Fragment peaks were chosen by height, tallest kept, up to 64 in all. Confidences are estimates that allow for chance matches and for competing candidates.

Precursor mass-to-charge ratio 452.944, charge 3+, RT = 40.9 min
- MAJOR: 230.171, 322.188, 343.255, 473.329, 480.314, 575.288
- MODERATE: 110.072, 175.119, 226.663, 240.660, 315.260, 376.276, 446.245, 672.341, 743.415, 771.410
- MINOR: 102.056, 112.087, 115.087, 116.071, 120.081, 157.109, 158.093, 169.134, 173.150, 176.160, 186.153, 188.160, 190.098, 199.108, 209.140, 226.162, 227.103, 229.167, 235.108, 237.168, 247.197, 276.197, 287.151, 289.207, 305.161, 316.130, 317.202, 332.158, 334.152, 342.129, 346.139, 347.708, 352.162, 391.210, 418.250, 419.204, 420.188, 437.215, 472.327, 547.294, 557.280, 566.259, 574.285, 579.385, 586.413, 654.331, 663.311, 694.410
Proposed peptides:
1. [TMT6plex]-SEEPVIPK[TMT6plex] [very high]
PTMs: a TMT 6/10/11-plex tag on the N-terminus and a TMT 6/10/11-plex tag on K8
Molecular formula: C56[13C]8H107N11[15N]2O18
Theoretical neutral mass: 1355.8066 Da
Share of listed intensity explained: 40%
From protein: Titin (Ttn, A2ASS6)
Position in protein: 32105-32112
Order not shown by the fragments: none
Peak annotations: 376.276 -> y1 +K[TMT6plex] | 473.329 -> y2 +P | 237.168 -> y2^2+ | 586.413 -> y3 +I | 317.202 -> b1 +[TMT6plex]-S | 446.245 -> b2 +E | 575.288 -> b3 +E | 672.341 -> b4 +P | 771.410 -> b5 +V | 557.280 -> b3-H2O | 654.331 -> b4-H2O | 289.207 -> a1 | 418.250 -> a2 | 547.294 -> a3 | 743.415 -> a5 | 102.056 -> Imm-E | 230.171 -> cleaved tag

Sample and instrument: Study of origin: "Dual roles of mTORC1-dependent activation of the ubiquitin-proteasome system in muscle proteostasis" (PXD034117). Taxonomy: Mus musculus. Recorded for this sample: material: skeletal muscle. Enzymatic digestion was performed using trypsin. Source instrument: Q Exactive HF.